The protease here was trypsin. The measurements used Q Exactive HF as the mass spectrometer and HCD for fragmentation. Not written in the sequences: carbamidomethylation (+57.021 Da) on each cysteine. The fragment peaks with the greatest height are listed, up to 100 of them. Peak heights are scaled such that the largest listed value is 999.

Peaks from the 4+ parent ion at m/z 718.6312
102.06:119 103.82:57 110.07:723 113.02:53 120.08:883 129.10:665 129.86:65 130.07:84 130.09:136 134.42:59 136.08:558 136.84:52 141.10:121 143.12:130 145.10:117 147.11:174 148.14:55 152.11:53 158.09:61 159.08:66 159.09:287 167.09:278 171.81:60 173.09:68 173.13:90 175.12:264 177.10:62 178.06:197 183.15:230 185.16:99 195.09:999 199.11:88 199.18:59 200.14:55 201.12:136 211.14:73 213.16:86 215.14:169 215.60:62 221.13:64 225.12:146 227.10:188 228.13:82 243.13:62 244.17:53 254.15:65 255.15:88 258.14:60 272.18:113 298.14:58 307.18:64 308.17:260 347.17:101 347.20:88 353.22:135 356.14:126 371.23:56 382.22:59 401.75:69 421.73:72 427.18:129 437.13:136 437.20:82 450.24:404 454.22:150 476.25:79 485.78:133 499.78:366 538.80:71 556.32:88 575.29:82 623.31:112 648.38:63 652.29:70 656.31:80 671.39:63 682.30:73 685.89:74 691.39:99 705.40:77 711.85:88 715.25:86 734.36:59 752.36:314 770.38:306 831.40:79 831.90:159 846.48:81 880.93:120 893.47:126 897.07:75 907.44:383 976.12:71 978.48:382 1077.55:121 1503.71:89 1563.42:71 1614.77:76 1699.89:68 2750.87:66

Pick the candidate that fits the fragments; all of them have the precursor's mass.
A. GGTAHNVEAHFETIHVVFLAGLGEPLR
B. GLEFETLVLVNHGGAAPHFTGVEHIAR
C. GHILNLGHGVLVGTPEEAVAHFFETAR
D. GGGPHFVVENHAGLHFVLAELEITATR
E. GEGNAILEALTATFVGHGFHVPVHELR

Option: C; peptide: GHILNLGHGVLVGTPEEAVAHFFETAR. Per candidate, the matched b and y ions number 1 for A, 1 for B, 21 for C, 2 for D and 1 for E.

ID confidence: 99%
Labelled peaks: 102.06 = imm(E); 110.07 = imm(H); 120.08 = imm(F); 145.10 = int TA-CO; 158.09 = y1-NH3; 159.08 = int GT; 167.09 = a2; 173.09 = int TA; 175.12 = y1; 185.16 = int VL-CO; 195.09 = b2; 199.11 = int TP; 200.14 = int LN-CO; 213.16 = int VL; 227.10 = int PE; 228.13 = int LN; 258.14 = int VGT; 308.17 = b3; 347.20 = y3; 356.14 = int PEE; 371.23 = int LVGT; 421.73 = b8²⁺; 427.18 = int PEEA; 450.24 = b9²⁺; 454.22 = y7²⁺; 476.25 = y4; 499.78 = b10²⁺; 556.32 = b11²⁺; 623.31 = y5; 648.38 = b6; 705.40 = b7; 752.36 = y13²⁺; 770.38 = y6; 831.40 = y15²⁺; 880.93 = y16²⁺; 907.44 = y7; 978.48 = y8; 1077.55 = y9; 1503.71 = y13